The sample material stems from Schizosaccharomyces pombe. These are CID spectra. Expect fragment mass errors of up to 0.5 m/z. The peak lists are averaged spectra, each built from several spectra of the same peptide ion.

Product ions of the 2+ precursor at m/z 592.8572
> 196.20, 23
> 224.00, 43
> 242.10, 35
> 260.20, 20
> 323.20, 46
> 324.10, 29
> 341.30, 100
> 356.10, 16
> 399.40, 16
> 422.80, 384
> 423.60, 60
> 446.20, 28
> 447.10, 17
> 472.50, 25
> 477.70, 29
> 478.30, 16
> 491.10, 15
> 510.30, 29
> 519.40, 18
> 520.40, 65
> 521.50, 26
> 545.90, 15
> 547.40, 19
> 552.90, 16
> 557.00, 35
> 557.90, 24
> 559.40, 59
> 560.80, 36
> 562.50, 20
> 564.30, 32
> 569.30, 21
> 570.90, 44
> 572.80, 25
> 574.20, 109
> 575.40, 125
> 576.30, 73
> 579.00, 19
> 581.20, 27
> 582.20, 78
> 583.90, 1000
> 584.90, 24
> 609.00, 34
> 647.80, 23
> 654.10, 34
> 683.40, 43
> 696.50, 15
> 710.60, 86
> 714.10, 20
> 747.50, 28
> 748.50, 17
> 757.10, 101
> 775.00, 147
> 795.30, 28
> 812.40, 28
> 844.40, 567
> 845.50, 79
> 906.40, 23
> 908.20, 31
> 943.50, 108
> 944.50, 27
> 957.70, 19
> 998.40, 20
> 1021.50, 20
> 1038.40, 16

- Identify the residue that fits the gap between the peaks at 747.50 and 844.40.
  Delta = 96.90; match: proline (P) (residue mass 97.05).

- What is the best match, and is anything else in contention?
  QLVPGMLSVLK
Assignment confidence: 99%
Other candidates: none

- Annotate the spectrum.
  260.20 [y2 +LK]; 446.20 [y4 +SV]; 559.40 [y5 +L]; 747.50 [y7 +GM]; 844.40 [y8 +P]; 422.80 [y8++]; 943.50 [y9 +V]; 224.00 [b2-H2O]; 323.20 [b3-H2O]; 1021.50 [b10-NH3]; 341.30 [b3 or y3-H2O]; 583.90 [p-H2O++]; 748.50 [y7 iso1]; 845.50 [y8 iso1]; 944.50 [y9 iso1]

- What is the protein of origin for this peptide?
  Sterol-4-alpha-carboxylate 3-dehydrogenase erg26, decarboxylating (erg26, O43050), residues 180 to 190.

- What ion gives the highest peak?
  m/z 583.90 is due to p-H2O++, that is, the whole peptide after loss of water.